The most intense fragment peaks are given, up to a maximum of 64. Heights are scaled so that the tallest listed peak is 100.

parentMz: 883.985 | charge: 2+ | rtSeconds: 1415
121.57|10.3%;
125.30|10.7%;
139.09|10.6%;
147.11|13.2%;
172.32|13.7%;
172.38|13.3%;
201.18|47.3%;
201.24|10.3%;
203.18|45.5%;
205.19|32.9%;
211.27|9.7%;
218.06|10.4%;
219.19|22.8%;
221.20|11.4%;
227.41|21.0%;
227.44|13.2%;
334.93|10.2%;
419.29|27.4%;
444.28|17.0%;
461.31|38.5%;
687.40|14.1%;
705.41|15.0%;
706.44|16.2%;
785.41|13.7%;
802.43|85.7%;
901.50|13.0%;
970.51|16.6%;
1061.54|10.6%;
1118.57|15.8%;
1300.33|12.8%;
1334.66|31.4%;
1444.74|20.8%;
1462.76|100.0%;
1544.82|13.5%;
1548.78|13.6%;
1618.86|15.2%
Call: [+304.2054]-RPEDVC[+57.0215]GPTK[+304.2054] [99%]
Modifications: an iTRAQ 8-plex tag on the N-terminus, carbamidomethylation on C6 and an iTRAQ 8-plex tag on K10
Calculated monoisotopic mass: 1765.9606 Da
Intensity explained: 26%
Bond coverage: 6 of 9
Observed mass: 1765.955 Da
Ions assigned:
  461.31 b1
  687.40 b3
  706.44 y4
  785.41 b4-NH3
  802.43 b4
  901.50 b5
  1061.54 b6
  1118.57 b7

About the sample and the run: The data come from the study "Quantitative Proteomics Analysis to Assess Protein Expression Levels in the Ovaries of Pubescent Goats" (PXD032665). Species sampled: Capra hircus. Sample conditions: strain: Anhui white goat; material: ovary; itraq mix: prepubertal and pubertal ovaries. Protein digestion was performed with trypsin. Spectra from Q Exactive HF.